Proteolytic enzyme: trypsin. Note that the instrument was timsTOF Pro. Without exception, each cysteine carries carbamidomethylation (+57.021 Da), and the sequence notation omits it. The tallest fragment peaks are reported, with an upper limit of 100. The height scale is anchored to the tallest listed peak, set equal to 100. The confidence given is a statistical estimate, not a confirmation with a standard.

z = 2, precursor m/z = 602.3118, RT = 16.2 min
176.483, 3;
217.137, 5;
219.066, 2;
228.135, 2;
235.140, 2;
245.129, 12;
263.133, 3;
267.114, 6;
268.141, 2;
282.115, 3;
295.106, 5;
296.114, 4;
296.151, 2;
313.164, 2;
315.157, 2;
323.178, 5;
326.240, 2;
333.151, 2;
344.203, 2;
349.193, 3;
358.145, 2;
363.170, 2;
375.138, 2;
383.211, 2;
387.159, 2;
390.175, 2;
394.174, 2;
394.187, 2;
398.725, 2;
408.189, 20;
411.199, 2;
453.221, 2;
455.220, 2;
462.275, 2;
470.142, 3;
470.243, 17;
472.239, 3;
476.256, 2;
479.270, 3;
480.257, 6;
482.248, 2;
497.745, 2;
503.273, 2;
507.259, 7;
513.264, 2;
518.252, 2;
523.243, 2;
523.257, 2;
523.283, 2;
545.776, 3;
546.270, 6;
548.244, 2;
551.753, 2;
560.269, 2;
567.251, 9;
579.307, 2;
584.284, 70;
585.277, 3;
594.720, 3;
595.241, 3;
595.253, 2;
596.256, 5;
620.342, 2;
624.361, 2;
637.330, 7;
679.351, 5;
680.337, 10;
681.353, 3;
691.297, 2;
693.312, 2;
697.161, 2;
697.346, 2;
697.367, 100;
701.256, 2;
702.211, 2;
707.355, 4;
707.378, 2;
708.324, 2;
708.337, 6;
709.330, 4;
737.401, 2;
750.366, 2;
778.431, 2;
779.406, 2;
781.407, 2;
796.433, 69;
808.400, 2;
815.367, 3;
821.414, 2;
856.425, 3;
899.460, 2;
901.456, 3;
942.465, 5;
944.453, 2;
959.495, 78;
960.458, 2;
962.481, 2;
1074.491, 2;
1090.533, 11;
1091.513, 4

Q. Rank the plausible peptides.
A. {"LMYVINSAHR": 0.99}

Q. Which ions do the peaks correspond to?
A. 383.211 -> y3; 470.243 -> y4; 584.284 -> y5; 697.367 -> y6; 796.433 -> y7; 398.725 -> y7 2+; 959.495 -> y8; 480.257 -> y8 2+; 1090.533 -> y9; 545.776 -> y9 2+; 245.129 -> b2; 408.189 -> b3; 507.259 -> b4; 620.342 -> b5; 821.414 -> b7; 453.221 -> y4-NH3; 679.351 -> y6-H2O; 680.337 -> y6-NH3; 778.431 -> y7-H2O; 779.406 -> y7-NH3; 942.465 -> y8-NH3; 217.137 -> a2; 267.114 -> int MY-CO; 295.106 -> int MY; 394.174 -> int MYV

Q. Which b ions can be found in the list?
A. b2, b3, b4, b5 and b7.

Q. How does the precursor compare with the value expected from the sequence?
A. The computed m/z is 602.3188; the error is therefore -11.6 ppm.

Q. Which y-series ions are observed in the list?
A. y3, y4, y5, y6, y7, y8 and y9.

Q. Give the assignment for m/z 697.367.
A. The annotation at m/z 697.367 is y6, which stands for the last 6 residues (INSAHR), charge 1+.